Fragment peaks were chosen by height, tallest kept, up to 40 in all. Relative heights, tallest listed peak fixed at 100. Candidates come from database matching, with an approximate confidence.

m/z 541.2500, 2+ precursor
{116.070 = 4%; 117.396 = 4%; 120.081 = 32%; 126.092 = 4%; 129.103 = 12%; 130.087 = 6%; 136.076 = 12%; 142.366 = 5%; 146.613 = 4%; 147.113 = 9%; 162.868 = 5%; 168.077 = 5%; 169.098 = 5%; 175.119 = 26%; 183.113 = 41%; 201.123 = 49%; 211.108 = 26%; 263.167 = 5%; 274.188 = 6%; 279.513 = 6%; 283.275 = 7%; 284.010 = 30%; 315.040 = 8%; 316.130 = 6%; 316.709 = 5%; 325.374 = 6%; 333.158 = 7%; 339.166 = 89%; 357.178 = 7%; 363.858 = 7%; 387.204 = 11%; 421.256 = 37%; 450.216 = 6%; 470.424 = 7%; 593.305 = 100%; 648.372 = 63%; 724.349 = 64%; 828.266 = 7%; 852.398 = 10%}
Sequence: EVQMGDFVR via the M+1 peak - 85%
Modifications: none
Intensity explained: 60%
Protein: Peptidyl-prolyl cis-trans isomerase FKBP10 (FKBP10, Q96AY3)
Location: 58-66
Precursor neutral mass: 1080.485 Da (M+1 peak)
Order taken from the database: E1-V2, G5-D6
Peak annotations:
  175.119 y1
  274.188 y2
  421.256 y3
  593.305 y5
  724.349 y6
  852.398 y7
  357.178 b3
  211.108 b2-H2O
  339.166 b3-H2O
  201.123 a2
  120.081 imm F

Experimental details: The analysed material came from Homo sapiens. Digestion of the proteins employed trypsin. The fragmentation method was HCD.